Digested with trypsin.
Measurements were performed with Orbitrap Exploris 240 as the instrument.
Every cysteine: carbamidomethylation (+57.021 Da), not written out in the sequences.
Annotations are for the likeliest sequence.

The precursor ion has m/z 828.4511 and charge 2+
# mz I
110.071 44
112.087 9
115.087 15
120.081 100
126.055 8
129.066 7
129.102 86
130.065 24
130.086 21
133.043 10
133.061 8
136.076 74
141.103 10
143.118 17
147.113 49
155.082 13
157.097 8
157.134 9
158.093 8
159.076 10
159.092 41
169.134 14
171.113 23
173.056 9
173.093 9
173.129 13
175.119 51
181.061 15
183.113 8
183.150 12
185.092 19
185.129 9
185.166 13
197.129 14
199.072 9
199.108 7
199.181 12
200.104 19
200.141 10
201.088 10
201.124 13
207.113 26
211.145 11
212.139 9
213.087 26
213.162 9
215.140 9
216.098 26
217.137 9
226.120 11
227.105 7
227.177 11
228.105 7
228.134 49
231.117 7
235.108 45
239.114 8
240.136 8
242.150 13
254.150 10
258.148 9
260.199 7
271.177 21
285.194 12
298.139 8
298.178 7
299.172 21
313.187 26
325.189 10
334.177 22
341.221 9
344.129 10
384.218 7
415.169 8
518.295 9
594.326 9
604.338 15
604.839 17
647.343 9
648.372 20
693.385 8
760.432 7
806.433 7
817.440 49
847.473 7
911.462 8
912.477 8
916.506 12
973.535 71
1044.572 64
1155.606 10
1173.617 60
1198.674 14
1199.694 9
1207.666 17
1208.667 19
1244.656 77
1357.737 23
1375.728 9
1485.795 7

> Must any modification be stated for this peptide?
No, nothing to report.

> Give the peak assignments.
y1+ +R	175.12
y4+ +EIT	518.30
y5+ +E	647.34
y6+ +L	760.43
y7+ +G	817.44
y8+ +V	916.51
y9+ +G	973.54
y10+ +A	1044.57
y11+ +E	1173.62
y12+ +A	1244.66
y13+ +L	1357.74
y15+ +GA	1485.80
b2+ +VA	171.11
b3+ +G	228.13
b4+ +A	299.17
y1-NH3+	158.09
y11-H2O+	1155.61
b7-H2O+	594.33
a2+	143.12
a3+	200.14
a4+	271.18
internal AGA	200.10
internal GAL	242.15
internal AGAL	313.19
Imm-R-NH3	112.09

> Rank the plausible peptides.
VAGALAEAGVGLEEITR
Probability: 99%